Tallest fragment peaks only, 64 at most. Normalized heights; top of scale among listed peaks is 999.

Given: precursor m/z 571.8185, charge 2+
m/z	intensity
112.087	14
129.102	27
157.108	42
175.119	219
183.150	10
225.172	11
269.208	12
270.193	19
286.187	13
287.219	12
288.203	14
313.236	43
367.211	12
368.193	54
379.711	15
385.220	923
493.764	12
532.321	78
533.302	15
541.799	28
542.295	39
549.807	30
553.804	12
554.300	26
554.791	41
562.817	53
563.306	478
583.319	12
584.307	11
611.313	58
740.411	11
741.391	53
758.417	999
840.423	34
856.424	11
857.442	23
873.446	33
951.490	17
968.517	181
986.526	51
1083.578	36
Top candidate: RLDPETQKR (prob. 0.99)
PTMs: none; Molecular formula: C47H83N17O16; Bond coverage: 6 of 8; Protein: Adenylate kinase (adkA, Q6LYG0); Protein's organism: Methanococcus maripaludis; Residues whose order the peaks leave open: P4-E5, T6-Q7
Identified fragments: 758.417 = y6 | 385.220 = b3 | 563.306 = parent-17^2+ | 175.119 = y1 | 968.517 = b8 | 532.321 = y4 | 611.313 = b5 | 368.193 = b3-17 | 741.391 = y6-17 | 562.817 = parent-18^2+ | 986.526 = y8 | 157.108 = y1-18 | 840.423 = b7 | 873.446 = y7 | 270.193 = b2 | 951.490 = b8-17 | 379.711 = y6^2+ | 112.087 = Imm-R-17 | 286.187 = y2-17 | 493.764 = y8^2+ | 583.319 = a5 | 367.211 = b3-18 | 740.411 = y6-18 | 584.307 = internal PETQK | 856.424 = y7-17

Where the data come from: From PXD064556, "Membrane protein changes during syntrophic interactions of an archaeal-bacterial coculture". Species listed for the study: Nitratidesulfovibrio vulgaris str. Hildenborough and Methanococcus maripaludis S2. The sample: treatment: monoculture; material: whole cells; medium: CCMA medium, anaerobic, 37 °C; time: stationary phase. The sample was digested using trypsin. The mass spectrometer used was Orbitrap Exploris 480, with HCD as the fragmentation method.